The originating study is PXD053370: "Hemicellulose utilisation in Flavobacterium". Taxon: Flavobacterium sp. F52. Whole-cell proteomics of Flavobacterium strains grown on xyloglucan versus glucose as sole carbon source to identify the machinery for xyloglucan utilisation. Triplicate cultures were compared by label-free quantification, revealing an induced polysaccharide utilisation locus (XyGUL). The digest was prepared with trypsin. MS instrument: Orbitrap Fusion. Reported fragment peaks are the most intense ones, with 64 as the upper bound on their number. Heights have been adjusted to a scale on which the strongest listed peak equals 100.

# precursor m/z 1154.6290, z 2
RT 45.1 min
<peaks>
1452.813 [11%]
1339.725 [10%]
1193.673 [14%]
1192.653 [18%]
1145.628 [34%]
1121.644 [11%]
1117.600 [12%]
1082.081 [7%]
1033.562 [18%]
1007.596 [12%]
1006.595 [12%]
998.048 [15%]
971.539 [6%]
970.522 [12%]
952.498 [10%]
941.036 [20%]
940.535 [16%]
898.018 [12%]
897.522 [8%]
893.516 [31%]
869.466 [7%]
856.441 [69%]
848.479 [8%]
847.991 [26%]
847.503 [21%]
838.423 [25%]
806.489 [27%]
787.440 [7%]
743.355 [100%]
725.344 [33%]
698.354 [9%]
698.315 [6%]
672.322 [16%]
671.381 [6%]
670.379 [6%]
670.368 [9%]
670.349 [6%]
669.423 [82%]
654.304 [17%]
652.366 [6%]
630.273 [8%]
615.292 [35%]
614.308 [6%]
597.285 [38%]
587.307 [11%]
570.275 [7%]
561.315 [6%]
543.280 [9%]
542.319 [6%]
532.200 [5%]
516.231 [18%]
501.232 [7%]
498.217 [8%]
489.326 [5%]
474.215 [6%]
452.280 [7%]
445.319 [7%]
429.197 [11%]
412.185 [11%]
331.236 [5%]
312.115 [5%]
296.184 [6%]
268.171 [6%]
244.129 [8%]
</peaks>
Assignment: Q[Deamidated]IADSVGAILFADISHPAGLIAK
Conf.: almost certain
Modifications: deamidation on Q1
Molecular formula: C105H170N26O32
Theoretical neutral mass: 2307.2474 Da
Precursor error: -1.7 ppm
Source protein: Serine hydroxymethyltransferase (glyA, A0A444W036)
Observed mass: 2307.243 Da
Stretches of unproven order: Q1-I2, P17-L20, I21-K23
Fragment ions: 244.129 is internal SVG; 331.236 is y3; 429.197 is b4; 498.217 is b5-H2O; 516.231 is b5; 561.315 is y11(2+); 597.285 is b6-H2O; 615.292 is b6; 654.304 is b7-H2O; 669.423 is y7; 670.368 is y13(2+); 672.322 is b7; 725.344 is b8-H2O; 743.355 is b8; 806.489 is y8; 838.423 is b9-H2O; 856.441 is b9; 893.516 is y9; 940.535 is y19(2+); 941.036 is y19(2+)+i; 952.498 is b10-NH3; 998.048 is y20(2+); 1006.595 is y10; 1007.596 is y10+i; 1033.562 is y21(2+); 1121.644 is y11; 1145.628 is p-H2O(2+); 1192.653 is y12; 1339.725 is y13; 1452.813 is y14